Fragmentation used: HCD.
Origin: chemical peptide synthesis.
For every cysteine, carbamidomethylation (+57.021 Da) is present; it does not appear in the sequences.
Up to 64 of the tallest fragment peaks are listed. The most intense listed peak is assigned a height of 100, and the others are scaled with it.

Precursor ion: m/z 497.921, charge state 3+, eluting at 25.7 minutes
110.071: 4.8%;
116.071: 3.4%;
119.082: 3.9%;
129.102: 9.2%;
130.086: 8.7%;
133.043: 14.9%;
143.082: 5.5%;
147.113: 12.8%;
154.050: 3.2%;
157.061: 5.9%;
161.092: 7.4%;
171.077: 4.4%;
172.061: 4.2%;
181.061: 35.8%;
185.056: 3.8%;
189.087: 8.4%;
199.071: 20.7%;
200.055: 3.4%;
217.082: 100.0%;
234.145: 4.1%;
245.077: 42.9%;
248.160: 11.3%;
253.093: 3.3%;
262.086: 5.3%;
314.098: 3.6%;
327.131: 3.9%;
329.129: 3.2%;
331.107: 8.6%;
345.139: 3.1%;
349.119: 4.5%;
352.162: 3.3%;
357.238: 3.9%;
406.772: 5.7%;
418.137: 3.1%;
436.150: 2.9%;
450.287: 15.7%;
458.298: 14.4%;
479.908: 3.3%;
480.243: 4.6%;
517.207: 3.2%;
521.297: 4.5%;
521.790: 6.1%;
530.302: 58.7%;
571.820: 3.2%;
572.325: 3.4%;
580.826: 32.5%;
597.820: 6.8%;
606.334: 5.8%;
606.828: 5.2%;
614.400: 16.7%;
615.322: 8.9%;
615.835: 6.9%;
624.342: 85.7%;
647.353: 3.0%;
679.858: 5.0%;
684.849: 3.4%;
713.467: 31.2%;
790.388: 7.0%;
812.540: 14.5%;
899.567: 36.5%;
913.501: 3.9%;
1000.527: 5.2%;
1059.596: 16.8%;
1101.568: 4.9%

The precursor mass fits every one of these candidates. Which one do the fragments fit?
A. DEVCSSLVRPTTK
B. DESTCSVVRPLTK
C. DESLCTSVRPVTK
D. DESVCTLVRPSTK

DESTCSVVRPLTK, listed as B. Matching the b and y ions to the spectrum gives 4 for A, 15 for B, 5 for C and 5 for D.

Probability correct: 0.99
Fragment annotation:
- 116.071: y2-17(2+)
- 129.102: y1-18
- 130.086: y1-17
- 133.043: imm C(cam)
- 147.113: y1
- 161.092: internal ST-28
- 171.077: internal ST-18
- 189.087: internal ST
- 217.082: a2
- 245.077: b2
- 248.160: y2
- 262.086: internal TC
- 314.098: b3-18
- 331.107: internal STC-18
- 349.119: internal STC
- 357.238: y6(2+)
- 406.772: y7(2+)
- 436.150: internal STCS
- 450.287: y8(2+)
- 458.298: y4
- 521.297: y9-18(2+)
- 521.790: y9-17(2+)
- 530.302: y9(2+)
- 571.820: y10-18(2+)
- 572.325: y10-18(2+) 13C
- 580.826: y10(2+)
- 614.400: y5
- 615.835: y11-17(2+)
- 624.342: y11(2+)
- 679.858: y12-18(2+)
- 713.467: y6
- 812.540: y7
- 899.567: y8
- 1059.596: y9